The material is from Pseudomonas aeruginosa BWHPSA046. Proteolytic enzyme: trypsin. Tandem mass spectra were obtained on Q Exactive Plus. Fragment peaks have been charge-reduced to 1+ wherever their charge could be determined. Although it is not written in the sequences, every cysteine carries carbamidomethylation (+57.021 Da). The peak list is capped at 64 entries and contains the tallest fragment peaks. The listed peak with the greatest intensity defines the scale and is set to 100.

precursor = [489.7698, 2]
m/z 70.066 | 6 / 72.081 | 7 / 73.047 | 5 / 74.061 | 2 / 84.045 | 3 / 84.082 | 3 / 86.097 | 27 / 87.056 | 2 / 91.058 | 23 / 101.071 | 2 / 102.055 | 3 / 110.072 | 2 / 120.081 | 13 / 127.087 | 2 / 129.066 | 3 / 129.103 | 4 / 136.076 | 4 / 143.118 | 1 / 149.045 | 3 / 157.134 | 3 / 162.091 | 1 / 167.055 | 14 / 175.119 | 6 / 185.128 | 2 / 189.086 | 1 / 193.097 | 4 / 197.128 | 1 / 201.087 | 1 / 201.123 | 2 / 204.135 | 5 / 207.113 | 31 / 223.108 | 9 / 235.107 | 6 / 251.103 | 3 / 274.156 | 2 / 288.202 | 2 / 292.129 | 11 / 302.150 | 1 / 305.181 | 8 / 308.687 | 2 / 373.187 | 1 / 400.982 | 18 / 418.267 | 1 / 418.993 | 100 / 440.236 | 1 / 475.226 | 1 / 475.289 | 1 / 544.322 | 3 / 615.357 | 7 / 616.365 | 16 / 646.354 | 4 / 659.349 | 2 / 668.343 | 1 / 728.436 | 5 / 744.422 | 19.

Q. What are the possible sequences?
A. SYIALQQR, probable; or SYHFRLR, outside chance
Another sequence also explains some of the peaks.

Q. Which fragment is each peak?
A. y1 +R (175.12) | y4 +LQQ (544.32) | y5 +A (615.36) | y6 +I (728.44) | b2 +SY (251.10) | a2 (223.11) | imm(Q-NH3) (84.05) | imm(L/I) (86.10) | imm(Q) (101.07) | imm(Y) (136.08)

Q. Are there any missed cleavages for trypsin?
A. There are none.

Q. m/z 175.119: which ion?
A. The peak at m/z 175.119 comes from y1, that is, the last residue (R), charge 1+.

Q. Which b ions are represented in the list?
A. b2.

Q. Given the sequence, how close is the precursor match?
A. The calculated m/z is 489.7720, so the error is -4.5 ppm.